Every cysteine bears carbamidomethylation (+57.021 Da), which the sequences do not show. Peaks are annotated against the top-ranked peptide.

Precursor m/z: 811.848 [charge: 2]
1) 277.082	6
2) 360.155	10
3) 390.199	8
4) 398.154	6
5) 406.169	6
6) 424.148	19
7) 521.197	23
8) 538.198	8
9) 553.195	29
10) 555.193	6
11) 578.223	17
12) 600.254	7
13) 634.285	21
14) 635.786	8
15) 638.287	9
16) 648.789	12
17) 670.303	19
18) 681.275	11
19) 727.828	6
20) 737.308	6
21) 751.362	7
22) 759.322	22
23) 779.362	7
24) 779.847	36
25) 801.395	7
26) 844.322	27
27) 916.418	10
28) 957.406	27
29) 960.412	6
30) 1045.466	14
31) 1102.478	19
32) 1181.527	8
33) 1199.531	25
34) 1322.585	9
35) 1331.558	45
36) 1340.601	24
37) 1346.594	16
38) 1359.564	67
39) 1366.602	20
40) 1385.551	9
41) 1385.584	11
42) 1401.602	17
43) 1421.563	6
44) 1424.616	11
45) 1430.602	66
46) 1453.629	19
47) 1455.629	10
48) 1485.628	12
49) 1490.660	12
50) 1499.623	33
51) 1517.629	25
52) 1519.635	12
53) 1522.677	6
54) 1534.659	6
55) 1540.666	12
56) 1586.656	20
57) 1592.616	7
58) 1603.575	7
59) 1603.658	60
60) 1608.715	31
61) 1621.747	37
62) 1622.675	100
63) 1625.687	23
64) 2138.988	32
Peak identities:
- 277.082: b2
- 360.155: b3-CH4SO
- 390.199: int(FEL)
- 424.148: b3
- 521.197: y5
- 553.195: b4
- 578.223: y6
- 751.362: a6
- 759.322: b13^2
- 779.362: b6
- 779.847: prec-CH4SO^2
- 844.322: y8
- 916.418: b7
- 957.406: y9
- 1045.466: b8
- 1102.478: b9
- 1181.527: b10-H2O
- 1199.531: b10
- 1346.594: y12
- 1359.564: b11
- 1366.602: b12-CH4SO
- 1430.602: b12
- 1453.629: b13-CH4SO
- 1499.623: b13-H2O
- 1517.629: b13
- 1622.675: prec
First choice: M(+15.99)EFELLHEGPCASS
Probability: 0.99
Modified residues: oxidation on M1 | Intensity explained: 54%

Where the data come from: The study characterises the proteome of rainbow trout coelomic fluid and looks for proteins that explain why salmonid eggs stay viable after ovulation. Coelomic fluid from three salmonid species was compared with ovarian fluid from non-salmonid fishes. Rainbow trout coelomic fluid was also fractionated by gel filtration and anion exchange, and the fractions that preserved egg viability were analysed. The protein sample was treated with trypsin for digestion. MS/MS acquired on timsTOF Pro.